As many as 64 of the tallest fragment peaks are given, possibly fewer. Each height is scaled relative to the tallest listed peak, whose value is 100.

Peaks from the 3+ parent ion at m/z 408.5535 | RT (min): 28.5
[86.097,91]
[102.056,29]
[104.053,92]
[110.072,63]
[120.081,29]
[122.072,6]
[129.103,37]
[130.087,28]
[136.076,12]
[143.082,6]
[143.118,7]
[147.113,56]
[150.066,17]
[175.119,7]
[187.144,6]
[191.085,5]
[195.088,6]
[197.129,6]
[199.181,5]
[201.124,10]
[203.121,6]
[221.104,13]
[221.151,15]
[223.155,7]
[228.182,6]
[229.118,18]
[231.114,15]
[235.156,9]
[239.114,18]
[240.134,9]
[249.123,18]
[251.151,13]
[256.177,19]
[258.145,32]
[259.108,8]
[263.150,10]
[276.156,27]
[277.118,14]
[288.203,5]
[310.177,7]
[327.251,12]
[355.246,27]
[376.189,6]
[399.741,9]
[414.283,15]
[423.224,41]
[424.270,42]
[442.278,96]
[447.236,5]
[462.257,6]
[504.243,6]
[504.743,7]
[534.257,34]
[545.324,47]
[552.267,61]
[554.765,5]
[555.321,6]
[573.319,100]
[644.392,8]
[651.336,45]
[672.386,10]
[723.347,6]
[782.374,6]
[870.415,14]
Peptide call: RVVSMVEFEK - 99%
Mods: none; Formula: C54H90N14O16S; Calculated mass: 1222.6380 Da; Precursor error: +0.6 ppm; Backbone bonds with an ion: 8 of 9; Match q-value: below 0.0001; Source protein: ATP-dependent zinc metalloprotease FtsH (ftsH, A0A6L9JP09); Protein positions: 378-387; Species: Photorhabdus laumondii
Interpreted peaks: y1 147.113 | y2 276.156 | y3 423.224 | y4 552.267 | y5 651.336 | y6 782.374 | b2 256.177 | b3 355.246 | b4 442.278 | b5 573.319 | b6 672.386 | y1-H2O 129.103 | y1-NH3 130.087 | y2-H2O 258.145 | y4-H2O 534.257 | b2-NH3++ 120.081 | b4-H2O 424.270 | a2 228.182 | a3 327.251 | a4 414.283 | a5 545.324 | a6 644.392 | internal-VE-CO 201.124 | internal-MV-CO 203.121 | internal-VE 229.118 | internal-MV 231.114 | internal-EF-CO 249.123 | internal-EF-H2O 259.108 | internal-EF 277.118 | internal-VEF 376.189 | imm(E) 102.056 | imm(M) 104.053

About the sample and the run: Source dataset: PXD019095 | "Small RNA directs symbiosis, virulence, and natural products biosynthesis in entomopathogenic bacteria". Sample species: Photorhabdus laumondii. Digested with trypsin. The instrument used was Q Exactive.